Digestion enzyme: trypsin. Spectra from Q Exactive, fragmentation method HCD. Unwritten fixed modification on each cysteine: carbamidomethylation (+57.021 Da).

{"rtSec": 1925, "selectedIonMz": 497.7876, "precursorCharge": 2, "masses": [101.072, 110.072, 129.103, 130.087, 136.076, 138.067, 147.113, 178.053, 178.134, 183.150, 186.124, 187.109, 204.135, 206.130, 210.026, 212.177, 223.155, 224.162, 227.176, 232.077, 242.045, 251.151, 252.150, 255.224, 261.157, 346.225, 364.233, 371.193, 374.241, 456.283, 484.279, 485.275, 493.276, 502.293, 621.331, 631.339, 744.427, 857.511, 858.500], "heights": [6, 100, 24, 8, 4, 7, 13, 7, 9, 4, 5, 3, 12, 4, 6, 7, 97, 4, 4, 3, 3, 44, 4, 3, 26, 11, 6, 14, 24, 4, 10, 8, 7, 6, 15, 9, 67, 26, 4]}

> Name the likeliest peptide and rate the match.
HIIEQLGGK
Match probability: 99%

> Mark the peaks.
101.072 is Imm-Q; 110.072 is Imm-H; 129.103 is y1-H2O; 130.087 is y1-NH3; 147.113 is y1; 186.124 is y2-H2O; 187.109 is y2-NH3; 204.135 is y2; 223.155 is a2; 227.176 is II internal; 251.151 is b2; 261.157 is y3; 346.225 is b3-H2O; 364.233 is b3; 371.193 is IEQ internal; 374.241 is y4; 484.279 is IIEQ internal; 485.275 is y5-NH3; 493.276 is b4; 621.331 is b5; 631.339 is y6; 744.427 is y7; 857.511 is y8

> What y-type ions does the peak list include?
y1, y2, y3, y4, y6, y7 and y8.